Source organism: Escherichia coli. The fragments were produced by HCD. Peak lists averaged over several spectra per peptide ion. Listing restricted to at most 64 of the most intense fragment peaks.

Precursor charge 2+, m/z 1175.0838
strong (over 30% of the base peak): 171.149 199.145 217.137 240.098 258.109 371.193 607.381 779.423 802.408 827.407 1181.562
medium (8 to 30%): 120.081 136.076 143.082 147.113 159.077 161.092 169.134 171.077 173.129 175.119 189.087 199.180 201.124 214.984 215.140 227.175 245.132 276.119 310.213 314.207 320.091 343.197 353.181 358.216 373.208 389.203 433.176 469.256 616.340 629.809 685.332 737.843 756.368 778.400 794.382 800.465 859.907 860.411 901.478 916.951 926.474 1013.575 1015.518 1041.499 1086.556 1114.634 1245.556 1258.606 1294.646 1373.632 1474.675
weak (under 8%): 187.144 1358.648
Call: STSIIIM[Oxidation]LTDGDANVGESRPEK [very strong, 99%]
Modifications: oxidation on M7 | Chemical formula: C97H165N27O38S | Backbone bonds with an ion: 14 of 21 | Order not shown by the fragments: S1-T2, I5-M7, G11-D12, G16-E17, S18-R19, P20-E21
Identified fragments: y1 (147.113) | a2 (161.092) | b2-H2O (171.077) | b2 (189.087) | b3-H2O (258.109) | b3 (276.119) | SII internal (314.207) | b4-H2O (371.193) | y3 (373.208) | b4 (389.203) | y5 (616.340) | y12^2 (629.809) | y14^2 (737.843) | y15^2 (794.382) | y7 (802.408) | y8 (901.478) | y9 (1015.518) | y10 (1086.556) | y12 (1258.606) | y13 (1373.632) | y14 (1474.675)